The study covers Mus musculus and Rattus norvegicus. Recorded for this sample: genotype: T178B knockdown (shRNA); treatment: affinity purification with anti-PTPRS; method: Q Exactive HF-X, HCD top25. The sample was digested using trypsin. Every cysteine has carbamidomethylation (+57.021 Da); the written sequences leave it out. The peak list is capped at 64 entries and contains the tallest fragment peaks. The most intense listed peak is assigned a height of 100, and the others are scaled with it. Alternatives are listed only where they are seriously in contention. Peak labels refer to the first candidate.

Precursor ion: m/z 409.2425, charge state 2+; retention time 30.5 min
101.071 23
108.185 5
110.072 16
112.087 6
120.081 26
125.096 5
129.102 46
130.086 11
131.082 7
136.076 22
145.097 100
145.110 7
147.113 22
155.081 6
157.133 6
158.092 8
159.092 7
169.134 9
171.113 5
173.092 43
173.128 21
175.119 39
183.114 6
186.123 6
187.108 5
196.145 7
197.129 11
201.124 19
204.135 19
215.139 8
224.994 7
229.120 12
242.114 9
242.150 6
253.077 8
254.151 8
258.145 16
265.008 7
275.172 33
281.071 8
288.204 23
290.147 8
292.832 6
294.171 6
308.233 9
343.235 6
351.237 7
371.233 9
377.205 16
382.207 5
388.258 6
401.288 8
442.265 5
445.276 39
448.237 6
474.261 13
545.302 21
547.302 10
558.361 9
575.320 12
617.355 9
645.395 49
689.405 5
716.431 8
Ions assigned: y1 +K (147.113), y2 +G (204.135), y3 +A (275.172), y4 +L (388.258), y5 +G (445.276), y6 +L (558.361), y7 +S (645.395), y8 +A (716.431), b2 +TA (173.092), y1-H2O (129.102), y1-NH3 (130.086), y2-H2O (186.123), y2-NH3 (187.108), y3-NH3 (258.145), y4-NH3 (371.233), b2-H2O (155.081), b3-H2O (242.114), a2 (145.097), int. LG (171.113), int. SL-CO (173.128), int. SL-H2O (183.114), int. SL (201.124), int. GLA (242.150)
Hits:
1) TASLGLAGK, 0.99
Elemental formula: C35H64N10O12 | Calculated mass: 816.4705 Da | Precursor mass error: -0.1 ppm | Neutral mass: 816.470 Da